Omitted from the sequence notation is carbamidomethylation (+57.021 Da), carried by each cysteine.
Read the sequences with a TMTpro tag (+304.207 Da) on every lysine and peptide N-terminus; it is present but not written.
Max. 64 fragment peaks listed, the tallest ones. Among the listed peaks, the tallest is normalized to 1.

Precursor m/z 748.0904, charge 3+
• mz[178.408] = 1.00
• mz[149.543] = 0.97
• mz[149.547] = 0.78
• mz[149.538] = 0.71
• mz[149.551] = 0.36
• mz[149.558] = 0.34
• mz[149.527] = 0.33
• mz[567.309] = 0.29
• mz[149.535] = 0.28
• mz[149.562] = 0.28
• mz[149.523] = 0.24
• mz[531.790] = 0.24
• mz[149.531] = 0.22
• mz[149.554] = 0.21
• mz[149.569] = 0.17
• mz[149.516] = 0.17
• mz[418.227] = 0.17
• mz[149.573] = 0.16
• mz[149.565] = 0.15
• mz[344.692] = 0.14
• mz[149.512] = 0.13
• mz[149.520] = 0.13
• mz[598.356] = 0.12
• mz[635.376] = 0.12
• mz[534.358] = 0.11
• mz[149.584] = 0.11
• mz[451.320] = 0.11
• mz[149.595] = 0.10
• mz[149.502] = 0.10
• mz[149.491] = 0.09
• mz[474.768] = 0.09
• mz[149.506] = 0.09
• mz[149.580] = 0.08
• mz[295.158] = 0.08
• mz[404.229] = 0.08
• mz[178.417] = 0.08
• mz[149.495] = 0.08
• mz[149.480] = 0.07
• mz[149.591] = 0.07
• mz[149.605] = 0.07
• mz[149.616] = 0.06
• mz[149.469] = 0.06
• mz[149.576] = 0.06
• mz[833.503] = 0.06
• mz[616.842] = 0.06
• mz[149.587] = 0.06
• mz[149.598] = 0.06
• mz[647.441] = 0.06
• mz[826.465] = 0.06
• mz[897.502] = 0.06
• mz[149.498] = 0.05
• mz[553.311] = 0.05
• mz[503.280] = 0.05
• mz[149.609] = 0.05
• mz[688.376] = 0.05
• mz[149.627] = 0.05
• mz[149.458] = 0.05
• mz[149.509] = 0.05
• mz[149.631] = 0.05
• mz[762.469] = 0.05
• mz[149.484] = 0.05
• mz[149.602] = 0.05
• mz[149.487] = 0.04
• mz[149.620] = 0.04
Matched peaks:
  451.320 y1+ +K
  598.356 y2+ +M[Oxidation]
  826.465 y4+ +DI
  897.502 y5+ +A
  295.158 b2++ +HM[Oxidation]
  688.376 b3+ +V
  344.692 b3++
  418.227 b4++ +F
  474.768 b5++ +L
  503.280 b6++ +G
  531.790 b7++ +G
  567.309 b8++ +A
  616.842 b9++ +V
  534.358 y2-CH4SO+
  647.441 y3-CH4SO+
  762.469 y4-CH4SO+
  833.503 y5-CH4SO+
Ranked matches:
1. HM[Oxidation]VFLGGAVLADIM[Oxidation]K - 0.90
Calculated mass: 2241.2511 Da | Error: -0.8 ppm | Share of listed intensity explained: 17% | Backbone bonds with an ion: 12 of 14 | Taxon: Homo sapiens | Neutral mass: 2241.249 Da

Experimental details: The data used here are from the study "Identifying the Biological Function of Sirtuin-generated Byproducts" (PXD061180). Sampled organism(s): Homo sapiens. Conditions of this sample: strain: HCT116; material: cell lysate; extract: soluble fraction after 48-58 °C heat gradient; multiplexed treatments: water control, O-acetyl-ADP-ribose, ADP-ribose, nicotinamide, NAD, AMP (1 mM each). Protein digestion was performed with trypsin. These are HCD spectra acquired on Orbitrap Fusion Lumos.